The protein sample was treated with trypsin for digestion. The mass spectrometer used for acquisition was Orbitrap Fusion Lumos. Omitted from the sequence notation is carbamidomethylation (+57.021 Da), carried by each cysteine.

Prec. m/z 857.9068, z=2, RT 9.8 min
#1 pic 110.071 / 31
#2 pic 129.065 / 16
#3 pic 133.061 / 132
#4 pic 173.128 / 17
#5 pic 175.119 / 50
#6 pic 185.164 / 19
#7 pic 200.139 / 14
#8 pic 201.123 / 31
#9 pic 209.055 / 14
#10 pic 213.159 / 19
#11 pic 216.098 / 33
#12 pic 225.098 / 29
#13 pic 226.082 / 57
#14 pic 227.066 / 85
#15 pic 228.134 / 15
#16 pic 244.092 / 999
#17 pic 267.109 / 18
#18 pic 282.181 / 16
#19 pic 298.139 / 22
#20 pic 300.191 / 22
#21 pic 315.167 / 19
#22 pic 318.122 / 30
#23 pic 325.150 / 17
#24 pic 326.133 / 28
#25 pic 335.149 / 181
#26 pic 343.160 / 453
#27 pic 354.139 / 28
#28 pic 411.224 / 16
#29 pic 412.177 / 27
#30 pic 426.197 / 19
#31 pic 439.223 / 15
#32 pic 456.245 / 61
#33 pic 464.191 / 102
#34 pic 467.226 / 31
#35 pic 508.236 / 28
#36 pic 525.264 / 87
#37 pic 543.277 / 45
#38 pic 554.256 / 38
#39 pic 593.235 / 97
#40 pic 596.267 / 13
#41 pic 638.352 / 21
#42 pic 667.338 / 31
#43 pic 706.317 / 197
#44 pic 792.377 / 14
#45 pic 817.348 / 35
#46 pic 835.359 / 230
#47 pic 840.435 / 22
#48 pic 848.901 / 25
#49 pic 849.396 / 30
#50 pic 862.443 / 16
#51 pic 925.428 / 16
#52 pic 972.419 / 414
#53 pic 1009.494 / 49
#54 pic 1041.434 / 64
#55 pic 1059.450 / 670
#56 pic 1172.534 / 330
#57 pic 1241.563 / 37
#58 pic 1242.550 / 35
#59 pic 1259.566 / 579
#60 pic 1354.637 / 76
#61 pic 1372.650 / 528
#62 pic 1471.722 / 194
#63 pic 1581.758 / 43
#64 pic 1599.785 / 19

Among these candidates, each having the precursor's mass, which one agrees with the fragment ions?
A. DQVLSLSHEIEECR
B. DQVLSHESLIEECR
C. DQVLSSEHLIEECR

A

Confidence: confident, 99%
Fragment annotation:
175.12 y1 +R
335.15 y2 +C
464.19 y3 +E
593.24 y4 +E
706.32 y5 +I
835.36 y6 +E
972.42 y7 +H
1059.45 y8 +S
1172.53 y9 +L
1259.57 y10 +S
1372.65 y11 +L
1471.72 y12 +V
1599.79 y13 +Q
244.09 b2 +DQ
343.16 b3 +V
456.25 b4 +L
543.28 b5 +S
1009.49 b9
318.12 y2-NH3
817.35 y6-H2O
1041.43 y8-H2O
1241.56 y10-H2O
1242.55 y10-NH3
1354.64 y11-H2O
1581.76 y13-H2O
226.08 b2-H2O
227.07 b2-NH3
325.15 b3-H2O
326.13 b3-NH3
525.26 b5-H2O
638.35 b6-H2O
862.44 b8-H2O
216.10 a2
315.17 a3
848.90 p-H2O^2+
849.40 p-NH3^2+
173.13 internal-LS-CO
185.16 internal-VL-CO
200.14 internal-QV-CO
201.12 internal-LS
213.16 internal-VL
225.10 internal-SH
228.13 internal-QV
267.11 internal-HE
282.18 internal-VLS-H2O
300.19 internal-VLS
354.14 internal-SHE
467.23 internal-LSHE
110.07 imm(H)